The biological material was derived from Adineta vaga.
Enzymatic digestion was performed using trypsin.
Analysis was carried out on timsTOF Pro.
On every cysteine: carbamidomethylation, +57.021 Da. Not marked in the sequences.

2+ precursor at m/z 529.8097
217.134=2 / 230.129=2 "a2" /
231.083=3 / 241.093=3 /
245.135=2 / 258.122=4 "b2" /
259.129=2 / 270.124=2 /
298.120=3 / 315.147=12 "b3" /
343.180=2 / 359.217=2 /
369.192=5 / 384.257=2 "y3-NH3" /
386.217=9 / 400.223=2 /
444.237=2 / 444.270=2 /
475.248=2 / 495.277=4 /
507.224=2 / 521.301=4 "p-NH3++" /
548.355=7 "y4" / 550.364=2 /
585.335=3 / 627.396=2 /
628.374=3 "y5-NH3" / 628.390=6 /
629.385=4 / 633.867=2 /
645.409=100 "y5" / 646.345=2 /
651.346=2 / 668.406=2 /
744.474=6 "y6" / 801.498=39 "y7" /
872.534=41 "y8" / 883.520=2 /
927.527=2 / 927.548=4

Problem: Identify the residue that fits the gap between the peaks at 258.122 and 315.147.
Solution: A gap of 57.025 fits glycine (G), residue mass 57.021.

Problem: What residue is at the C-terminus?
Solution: Arginine, i.e. R.

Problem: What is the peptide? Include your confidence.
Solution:
1. WAGVPFILR (confidence 99%)

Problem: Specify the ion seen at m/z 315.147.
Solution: m/z 315.147 represents b3, namely the first 3 residues (WAG), charge 1+.

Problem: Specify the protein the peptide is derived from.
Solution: Glucose-6-phosphate 1-dehydrogenase (EDS130_LOCUS9524, A0A814HHK7, Adineta ricciae), residues 359 to 367; it is shared, with other genes numbering 7.